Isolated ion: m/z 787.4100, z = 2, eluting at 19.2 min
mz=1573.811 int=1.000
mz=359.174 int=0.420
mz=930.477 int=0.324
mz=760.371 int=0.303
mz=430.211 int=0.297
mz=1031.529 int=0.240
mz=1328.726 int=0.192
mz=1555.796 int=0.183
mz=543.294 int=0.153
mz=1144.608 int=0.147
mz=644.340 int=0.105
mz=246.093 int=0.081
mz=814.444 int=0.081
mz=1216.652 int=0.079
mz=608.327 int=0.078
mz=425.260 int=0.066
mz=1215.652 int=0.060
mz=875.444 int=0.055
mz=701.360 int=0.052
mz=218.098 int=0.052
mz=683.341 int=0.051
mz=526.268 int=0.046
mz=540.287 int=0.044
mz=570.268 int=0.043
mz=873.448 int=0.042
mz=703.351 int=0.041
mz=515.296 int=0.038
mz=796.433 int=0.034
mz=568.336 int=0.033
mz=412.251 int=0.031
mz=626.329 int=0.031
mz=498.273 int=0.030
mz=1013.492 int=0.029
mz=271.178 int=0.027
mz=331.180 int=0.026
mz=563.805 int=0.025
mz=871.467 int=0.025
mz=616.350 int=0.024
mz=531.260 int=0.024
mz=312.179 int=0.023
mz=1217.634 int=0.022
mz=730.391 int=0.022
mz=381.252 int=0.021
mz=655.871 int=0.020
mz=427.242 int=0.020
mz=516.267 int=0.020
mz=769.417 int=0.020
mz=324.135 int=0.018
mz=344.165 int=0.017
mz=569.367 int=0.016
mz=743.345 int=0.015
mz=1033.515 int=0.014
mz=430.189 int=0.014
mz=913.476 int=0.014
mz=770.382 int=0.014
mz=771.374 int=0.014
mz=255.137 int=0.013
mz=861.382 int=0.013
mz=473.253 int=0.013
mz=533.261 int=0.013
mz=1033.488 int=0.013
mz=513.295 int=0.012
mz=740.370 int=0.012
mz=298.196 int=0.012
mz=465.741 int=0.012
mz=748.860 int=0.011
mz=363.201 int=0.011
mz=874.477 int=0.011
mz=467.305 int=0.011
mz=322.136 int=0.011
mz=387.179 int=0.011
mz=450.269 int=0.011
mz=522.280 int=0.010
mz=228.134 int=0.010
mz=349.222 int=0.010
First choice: NMIALTGIGYDIHR, 0.99
Mods: none
Formula: C69H112N20O20S
Monoisotopic mass: 1572.8082 Da
Precursor mass error: -1.8 ppm
Cleavages seen: 12 of 13
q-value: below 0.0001
Source protein: 2-C-methyl-D-erythritol 2,4-cyclodiphosphate synthase (ispF, B2URI3)
Species: Akkermansia muciniphila
Stretches of unproven order: H13-R14
Peak annotations: 218.098 [a2]; 228.134 [GIG internal]; 246.093 [b2]; 312.179 [y2]; 331.180 [a3]; 359.174 [b3]; 425.260 [y3]; 430.211 [b4]; 465.741 [y8²⁺]; 515.296 [a5]; 516.267 [y9²⁺]; 522.280 [y4-H2O]; 526.268 [b5-NH3]; 540.287 [y4]; 543.294 [b5]; 563.805 [y10-H2O²⁺]; 608.327 [y11²⁺]; 616.350 [a6]; 626.329 [b6-H2O]; 644.340 [b6]; 655.871 [y12-H2O²⁺]; 701.360 [b7]; 703.351 [y5]; 730.391 [y13²⁺]; 743.345 [y6-NH3]; 760.371 [y6]; 796.433 [b8-H2O]; 814.444 [b8]; 871.467 [b9]; 873.448 [y7]; 930.477 [y8]; 1031.529 [y9]; 1144.608 [y10]; 1215.652 [y11]; 1216.652 [y11 M+1]; 1328.726 [y12]; 1573.811 [parent]

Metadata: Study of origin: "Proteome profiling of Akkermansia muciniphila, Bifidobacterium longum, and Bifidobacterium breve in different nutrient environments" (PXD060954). The sample is from Akkermansia muciniphila ATCC BAA-835. Experimental condition: strain: ATCC BAA-835; treatment: monoculture; medium: BHI base medium; material: cell pellet; time: 24 h. Proteins were cut into peptides with trypsin. MS instrument: timsTOF Pro.